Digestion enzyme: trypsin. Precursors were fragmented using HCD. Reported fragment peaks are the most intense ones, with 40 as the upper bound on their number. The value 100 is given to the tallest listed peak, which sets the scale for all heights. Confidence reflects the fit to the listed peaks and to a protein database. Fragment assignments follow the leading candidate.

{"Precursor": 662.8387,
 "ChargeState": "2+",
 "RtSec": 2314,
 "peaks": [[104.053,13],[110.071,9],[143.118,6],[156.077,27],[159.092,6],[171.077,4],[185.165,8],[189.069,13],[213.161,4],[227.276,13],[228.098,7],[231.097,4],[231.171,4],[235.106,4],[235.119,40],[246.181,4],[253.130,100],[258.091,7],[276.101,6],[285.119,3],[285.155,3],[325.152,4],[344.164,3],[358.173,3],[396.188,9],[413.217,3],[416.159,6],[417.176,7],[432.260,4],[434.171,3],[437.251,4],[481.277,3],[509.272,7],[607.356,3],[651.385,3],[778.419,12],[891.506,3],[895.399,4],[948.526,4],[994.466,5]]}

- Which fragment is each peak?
  y1 +H at 156.077, y2 +P at 253.130, y4 +AI at 437.251, y6 +GI at 607.356, y8 +GN at 778.419, y9 +I at 891.506, y10 +G at 948.526, b2 +MG at 189.069, b3 +S at 276.101, b5 +TG at 434.171, y2-H2O at 235.119, b3-H2O at 258.091, b5-H2O at 416.159, int IGN at 285.155, immonium M at 104.053, immonium H at 110.071

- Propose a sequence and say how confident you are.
  MGSTGIGNGIAIPH (very strong)

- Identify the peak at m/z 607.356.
  m/z 607.356 is labelled y6, which refers to the last 6 residues (GIAIPH), charge 1+.

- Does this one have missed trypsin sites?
  No missed sites.

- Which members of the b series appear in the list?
  b2, b3 and b5.

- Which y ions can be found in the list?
  y1, y2, y4, y6, y8, y9 and y10.